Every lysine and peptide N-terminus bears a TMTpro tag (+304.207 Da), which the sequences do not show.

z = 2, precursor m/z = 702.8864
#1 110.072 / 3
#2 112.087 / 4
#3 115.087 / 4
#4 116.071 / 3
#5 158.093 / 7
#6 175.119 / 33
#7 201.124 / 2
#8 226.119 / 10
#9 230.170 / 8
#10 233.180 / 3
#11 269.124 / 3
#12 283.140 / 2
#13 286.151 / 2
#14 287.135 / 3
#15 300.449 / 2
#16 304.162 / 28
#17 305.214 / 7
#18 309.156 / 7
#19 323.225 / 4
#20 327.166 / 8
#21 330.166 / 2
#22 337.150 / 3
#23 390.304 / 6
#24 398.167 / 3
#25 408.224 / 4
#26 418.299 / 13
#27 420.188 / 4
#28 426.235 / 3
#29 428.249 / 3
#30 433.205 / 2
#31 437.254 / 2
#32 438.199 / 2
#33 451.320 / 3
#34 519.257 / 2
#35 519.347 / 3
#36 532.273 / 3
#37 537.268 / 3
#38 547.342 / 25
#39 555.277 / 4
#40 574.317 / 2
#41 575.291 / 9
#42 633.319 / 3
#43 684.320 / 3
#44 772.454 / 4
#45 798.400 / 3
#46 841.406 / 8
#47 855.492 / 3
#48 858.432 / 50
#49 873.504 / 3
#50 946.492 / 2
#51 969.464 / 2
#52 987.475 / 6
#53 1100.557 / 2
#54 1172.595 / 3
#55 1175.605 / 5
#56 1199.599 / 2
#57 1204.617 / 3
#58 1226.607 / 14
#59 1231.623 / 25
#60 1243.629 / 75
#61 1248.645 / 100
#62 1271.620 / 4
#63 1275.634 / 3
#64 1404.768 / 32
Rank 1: LEPQTVEER
P(correct): 99%
Backbone bonds with an ion: 7 of 8
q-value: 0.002
Observed mass: 1403.758 Da
Assigned peaks: 858.432 y7; 175.119 y1; 1404.768 precursor; 304.162 y2; 547.342 b2; 418.299 b1; 327.166 internal PQT; 841.406 y7-NH3; 305.214 tag ion; 309.156 internal PQT-H2O; 158.093 y1-NH3; 987.475 y8; 390.304 a1; 112.087 imm(R-NH3); 555.277 internal PQTVE; 772.454 b4; 426.235 internal PQTV; 287.135 y2-NH3; 855.492 b5-H2O; 684.320 internal PQTVEE; 633.319 y5; 873.504 b5; 519.347 a2; 532.273 y4; 433.205 y3; 969.464 y8-H2O; 330.166 internal TVE; 286.151 y2-H2O

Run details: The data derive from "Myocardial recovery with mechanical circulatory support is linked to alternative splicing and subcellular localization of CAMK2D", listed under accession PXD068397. The biological material was derived from Homo sapiens. Peptides were produced with trypsin as the protease. Data were collected on Q Exactive HF-X. Fragments with a clear isotope pattern were recalculated as singly charged ions.